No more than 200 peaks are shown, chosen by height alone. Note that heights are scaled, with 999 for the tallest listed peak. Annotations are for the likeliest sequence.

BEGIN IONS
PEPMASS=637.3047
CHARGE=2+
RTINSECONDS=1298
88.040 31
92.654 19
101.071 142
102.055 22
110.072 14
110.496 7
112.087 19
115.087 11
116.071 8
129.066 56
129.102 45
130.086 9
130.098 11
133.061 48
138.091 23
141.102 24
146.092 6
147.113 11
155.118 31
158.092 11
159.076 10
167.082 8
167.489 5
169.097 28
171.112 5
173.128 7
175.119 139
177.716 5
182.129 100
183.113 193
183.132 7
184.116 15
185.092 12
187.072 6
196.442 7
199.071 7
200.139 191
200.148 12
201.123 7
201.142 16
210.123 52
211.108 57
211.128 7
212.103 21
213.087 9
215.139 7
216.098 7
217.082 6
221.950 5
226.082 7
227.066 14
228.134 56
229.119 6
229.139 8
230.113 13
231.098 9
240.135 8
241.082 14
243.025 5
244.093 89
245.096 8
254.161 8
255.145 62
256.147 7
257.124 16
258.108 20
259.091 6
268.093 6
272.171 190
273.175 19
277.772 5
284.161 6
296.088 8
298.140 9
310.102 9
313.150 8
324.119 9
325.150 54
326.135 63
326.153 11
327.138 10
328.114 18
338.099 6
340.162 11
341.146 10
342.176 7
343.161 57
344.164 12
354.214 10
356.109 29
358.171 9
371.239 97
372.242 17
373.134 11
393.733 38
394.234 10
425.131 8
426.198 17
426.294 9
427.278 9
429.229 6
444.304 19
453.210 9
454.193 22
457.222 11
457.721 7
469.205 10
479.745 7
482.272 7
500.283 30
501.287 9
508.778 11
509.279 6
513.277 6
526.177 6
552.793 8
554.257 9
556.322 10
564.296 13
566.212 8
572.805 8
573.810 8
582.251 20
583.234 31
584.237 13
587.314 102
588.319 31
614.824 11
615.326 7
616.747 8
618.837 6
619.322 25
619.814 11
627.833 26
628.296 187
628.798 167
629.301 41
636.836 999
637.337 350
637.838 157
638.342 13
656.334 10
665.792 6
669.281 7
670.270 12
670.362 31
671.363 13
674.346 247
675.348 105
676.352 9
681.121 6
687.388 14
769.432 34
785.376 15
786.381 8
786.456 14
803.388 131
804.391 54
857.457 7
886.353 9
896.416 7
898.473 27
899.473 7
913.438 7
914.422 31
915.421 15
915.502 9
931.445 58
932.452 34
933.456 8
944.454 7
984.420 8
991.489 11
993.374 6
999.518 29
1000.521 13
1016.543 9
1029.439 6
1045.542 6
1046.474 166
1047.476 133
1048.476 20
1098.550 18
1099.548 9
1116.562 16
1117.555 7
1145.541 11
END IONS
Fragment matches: immonium D = 88.04, a1 = 101.07, immonium E = 102.06, immonium R-NH3 = 112.09, y1-NH3 = 158.09, y1 = 175.12, internal ES-H2O = 199.07, a2 = 200.14, internal EV-CO = 201.12, a2 M+1 = 201.14, b2-H2O = 210.12, b2-NH3 = 211.11, b2-H2O M+1 = 211.13, internal DQ-CO = 216.10, internal ES = 217.08, b2 = 228.13, internal EV = 229.12, b2 M+1 = 229.14, internal QE-CO = 230.11, internal DQ = 244.09, internal DQ M+1 = 245.10, y2-H2O = 254.16, y2-NH3 = 255.15, y2-NH3 M+1 = 256.15, internal QE = 258.11, y2 = 272.17, y2 M+1 = 273.18, b3-H2O = 325.15, b3-NH3 = 326.14, b3-H2O M+1 = 326.15, b3-NH3 M+1 = 327.14, b3 = 343.16, b3 M+1 = 344.16, y3-NH3 = 354.21, y3 = 371.24, y3 M+1 = 372.24, internal DQE = 373.13, b4-H2O = 453.21, b4-NH3 = 454.19, y8-H2O(2+) = 457.22, y8-H2O(2+) M+1 = 457.72, y4-H2O = 482.27, y4 = 500.28, y4 M+1 = 501.29, b5-H2O = 582.25, b5-NH3 = 583.23, b5-NH3 M+1 = 584.24, y5 = 587.31, y5 M+1 = 588.32, p-H2O(2+) = 628.30, p-H2O(2+) M+1 = 628.80, p-H2O(2+) M+2 = 629.30, y6-H2O = 656.33, b6-H2O = 669.28, b6-NH3 = 670.27, y6 = 674.35, y6 M+1 = 675.35, y6 M+2 = 676.35, y7-H2O = 785.38, y7-H2O M+1 = 786.38, y7 = 803.39, y7 M+1 = 804.39, y8-H2O = 913.44, y8-NH3 = 914.42, y8-NH3 M+1 = 915.42, y8 = 931.45, y8 M+1 = 932.45, y8 M+2 = 933.46, b9-H2O = 984.42, y9-NH3 = 1029.44, y9 = 1046.47, y9 M+1 = 1047.48, y9 M+2 = 1048.48, y10 = 1145.54
Proposed peptide: QVDQESSEVPR
Confidence: 0.99
PTMs: none
Molecular formula: C51H84N16O22
Mass error: +0.2 ppm
Matched intensity: 51%
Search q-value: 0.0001
Precursor neutral mass: 1272.595 Da
Stretches of unproven order: none

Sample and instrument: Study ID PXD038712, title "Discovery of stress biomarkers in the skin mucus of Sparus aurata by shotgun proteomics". Sample origin: Sparus aurata. Sample conditions: material: skin mucus; treatment: hypoxia. Digestion of the proteins employed trypsin. Instrument used: Q Exactive.